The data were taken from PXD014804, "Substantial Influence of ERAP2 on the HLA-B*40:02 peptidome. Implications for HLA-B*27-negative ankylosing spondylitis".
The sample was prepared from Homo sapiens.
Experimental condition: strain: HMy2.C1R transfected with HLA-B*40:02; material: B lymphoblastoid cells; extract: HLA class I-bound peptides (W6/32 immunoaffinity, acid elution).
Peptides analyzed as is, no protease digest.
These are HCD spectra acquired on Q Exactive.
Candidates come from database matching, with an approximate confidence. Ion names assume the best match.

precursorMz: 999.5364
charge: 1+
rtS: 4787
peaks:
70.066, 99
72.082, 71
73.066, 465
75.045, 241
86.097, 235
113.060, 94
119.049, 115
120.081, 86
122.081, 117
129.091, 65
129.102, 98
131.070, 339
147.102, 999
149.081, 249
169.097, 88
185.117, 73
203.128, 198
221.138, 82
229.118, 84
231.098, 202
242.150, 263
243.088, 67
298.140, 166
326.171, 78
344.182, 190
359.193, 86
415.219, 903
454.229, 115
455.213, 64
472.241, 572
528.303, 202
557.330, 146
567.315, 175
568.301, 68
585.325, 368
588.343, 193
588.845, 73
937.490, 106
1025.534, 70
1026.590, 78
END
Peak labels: {"415.219": "y4", "472.241": "b4", "585.325": "b5", "242.150": "IQ internal", "86.097": "Imm-L/I", "231.098": "b2", "528.303": "y5", "344.182": "b3", "567.315": "b5-H2O", "298.140": "PAE internal", "557.330": "a5", "454.229": "b4-H2O", "70.066": "Imm-P", "169.097": "PA internal", "229.118": "y2-H2O", "72.082": "Imm-V", "568.301": "b5-NH3", "455.213": "b4-NH3"}
Hits:
1. TEIQLPAEV - confident, 99%
Error: +0.7 ppm | Observed mass: 998.529 Da